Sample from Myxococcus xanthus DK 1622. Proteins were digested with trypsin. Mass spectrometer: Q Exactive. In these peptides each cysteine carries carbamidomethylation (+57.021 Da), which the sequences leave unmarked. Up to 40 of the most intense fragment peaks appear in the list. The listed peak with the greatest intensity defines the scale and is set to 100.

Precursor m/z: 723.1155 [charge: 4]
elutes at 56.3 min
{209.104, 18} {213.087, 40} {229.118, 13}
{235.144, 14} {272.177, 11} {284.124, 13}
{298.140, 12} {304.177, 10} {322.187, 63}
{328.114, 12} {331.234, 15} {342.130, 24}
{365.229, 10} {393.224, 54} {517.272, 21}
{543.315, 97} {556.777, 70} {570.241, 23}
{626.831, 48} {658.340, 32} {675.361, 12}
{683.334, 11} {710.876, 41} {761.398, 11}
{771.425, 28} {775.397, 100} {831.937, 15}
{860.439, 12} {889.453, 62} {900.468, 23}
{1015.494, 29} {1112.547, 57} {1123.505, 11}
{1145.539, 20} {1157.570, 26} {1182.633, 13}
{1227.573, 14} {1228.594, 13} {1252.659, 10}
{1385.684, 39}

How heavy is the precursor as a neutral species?
2888.433 Da, found by subtracting 1.00728 from the m/z and multiplying the difference by 4.

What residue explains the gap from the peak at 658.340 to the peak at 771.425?
Delta = 113.085; match: leucine or isoleucine (L/I) (residue mass 113.084).

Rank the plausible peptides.
* ALHAPHVRPSGEPAEIDPDELDPDALK (confidence 99%)

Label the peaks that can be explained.
775.397 = b_15^2, 543.315 = y_5, 556.777 = y_10^2, 322.187 = b_3, 889.453 = b_17^2, 1112.547 = y_10, 393.224 = b_4, 626.831 = b_12^2, 710.876 = b_14^2, 213.087 = int. DP, 658.340 = y_6, 1015.494 = y_9, 771.425 = y_7, 342.130 = int. PDE, 570.241 = int. PDELD, 900.468 = y_8, 517.272 = b_15^3, 209.104 = int. HA, 831.937 = b_16^2, 331.234 = y_3, 1227.573 = y_11, 284.124 = int. GEP, 229.118 = int. ID, 298.140 = int. EPA, 675.361 = b_13^2, 328.114 = int. DPD, 1252.659 = b_12, 365.229 = a_4, 304.177 = b_3-H2O

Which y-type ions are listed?
y3, y5, y6, y7, y8, y9, y10 and y11.

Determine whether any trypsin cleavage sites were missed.
The peptide contains none.

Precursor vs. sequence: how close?
Since the calculated m/z is 723.1149, the error works out to +0.8 ppm.